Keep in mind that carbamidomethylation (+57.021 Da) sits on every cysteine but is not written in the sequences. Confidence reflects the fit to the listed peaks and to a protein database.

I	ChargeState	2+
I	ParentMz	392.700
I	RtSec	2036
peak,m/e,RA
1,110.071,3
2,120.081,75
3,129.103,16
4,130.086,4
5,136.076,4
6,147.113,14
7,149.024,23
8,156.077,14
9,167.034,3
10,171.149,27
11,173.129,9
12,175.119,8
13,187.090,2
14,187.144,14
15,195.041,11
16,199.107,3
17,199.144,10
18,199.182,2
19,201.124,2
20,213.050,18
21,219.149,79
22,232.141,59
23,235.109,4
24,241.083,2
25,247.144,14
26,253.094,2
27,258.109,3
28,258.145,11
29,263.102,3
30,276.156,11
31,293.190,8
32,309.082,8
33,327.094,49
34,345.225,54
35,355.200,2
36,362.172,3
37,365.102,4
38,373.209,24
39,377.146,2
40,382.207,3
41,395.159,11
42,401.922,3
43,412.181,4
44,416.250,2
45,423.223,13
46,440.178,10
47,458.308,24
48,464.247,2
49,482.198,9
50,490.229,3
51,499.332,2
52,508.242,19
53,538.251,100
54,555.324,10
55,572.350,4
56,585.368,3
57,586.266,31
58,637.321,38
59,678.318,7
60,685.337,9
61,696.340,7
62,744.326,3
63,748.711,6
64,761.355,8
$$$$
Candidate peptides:
#1 FVDFQ[Deamidated]K (probable)
Chemical formula: C38H53N7O11; Calculated mass: 783.3803 Da; Cleavages seen: 5 of 5; Protein: DNA replication licensing factor MCM6 (MCM6, Q14566); Taxon: Homo sapiens; Observed mass: 783.385 Da; Residues whose order the peaks leave open: none
Peak annotations: y1 at 147.11; y2 at 276.16; y3 at 423.22; y4 at 538.25; y5 at 637.32; b2 at 247.14; b3 at 362.17; y1-H2O at 129.10; y1-NH3 at 130.09; y2-H2O at 258.15; a2 at 219.15; immonium F at 120.08

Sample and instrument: Organism: Homo sapiens. The proteins were cleaved with trypsin. Fragmentation = HCD.